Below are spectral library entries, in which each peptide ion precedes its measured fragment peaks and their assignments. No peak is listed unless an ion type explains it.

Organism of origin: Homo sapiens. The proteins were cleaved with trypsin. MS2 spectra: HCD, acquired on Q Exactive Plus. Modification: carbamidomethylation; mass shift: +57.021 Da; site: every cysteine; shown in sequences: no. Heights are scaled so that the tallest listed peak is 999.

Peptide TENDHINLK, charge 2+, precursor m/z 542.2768
102.0551 299 immonium E
110.0714 442 immonium H
129.1022 999 y1-H2O
130.0862 352 y1-NH3
147.1126 544 y1
203.1022 400 a2
231.0971 171 b2
244.1650 476 y4++
260.1958 84 y2
367.1333 99 internal-NDH
374.2404 152 y3
480.2176 115 internal-NDHI
482.7431 75 y8-H2O++
487.3211 110 y4
624.3821 127 y5
710.3103 95 b6
739.4050 66 y6
824.3505 72 b7
853.4588 170 y7
Certainty: confident, 99%

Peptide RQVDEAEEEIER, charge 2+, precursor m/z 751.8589
102.0553 385 immonium E
112.0867 187 immonium R-NH3
157.1083 297 y1-H2O
158.0926 143 y1-NH3
175.1190 999 y1
215.1394 151 internal-EI-CO
243.1330 112 internal-EI
245.0762 146 internal-DE
384.2344 141 b3
417.2459 168 y3
499.2633 649 b4
546.2888 206 y4
628.2987 201 b5
675.3301 174 y5
743.3467 621 precursor-NH3++
743.8471 714 precursor-NH3++ isotope
811.3486 128 b7-NH3
828.3862 192 b7
875.4056 203 y7
1004.4519 521 y8
1086.4642 380 b9
1328.6088 258 b11
1329.5776 154 y11-NH3
1346.6140 183 y11
Certainty: confident, 99%

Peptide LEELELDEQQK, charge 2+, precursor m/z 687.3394
101.0713 185 immonium Q
102.0552 279 immonium E
129.1022 615 y1-H2O
130.0863 205 y1-NH3
147.1127 452 y1
215.1388 999 a2
225.1232 116 b2-H2O
243.1334 971 b2
258.1453 171 y2-NH3
275.1712 127 y2
354.1648 178 b3-H2O
372.1762 394 b3
386.2037 219 y3-NH3
403.2316 95 y3
532.2720 213 y4
647.3005 326 y5
760.3818 356 y6
871.4136 118 y7-H2O
889.4253 367 y7
1002.5054 223 y8
1131.5522 204 y9
Certainty: probable, 90%

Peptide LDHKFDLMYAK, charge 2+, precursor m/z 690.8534
104.0531 116 immonium M
110.0714 858 immonium H
120.0806 172 immonium F
129.1022 999 y1-H2O
130.0862 402 y1-NH3
136.0756 539 immonium Y
147.1126 769 y1
200.1393 155 y2-H2O
201.1233 124 a2
218.1497 478 y2
229.1172 123 b2
253.0927 188 internal-DH
266.1605 301 internal-HK
348.1646 179 b3-H2O
360.1580 65 internal-DLM
366.1773 303 b3
376.1868 108 internal-FDL
381.2146 351 y3
476.2652 62 b4-H2O
494.2771 82 b4
507.2252 61 internal-FDLM
512.2540 99 y4
576.7972 352 y9++
625.3403 189 y5
641.3441 83 b5
681.8408 58 precursor-H2O++
682.3435 63 precursor-NH3++
740.3634 132 y6
756.3629 92 b6
869.4482 111 b7
887.4307 533 y7
1000.4936 143 b8
1015.5291 360 y8
1163.5402 58 b9
Certainty: confident, 99%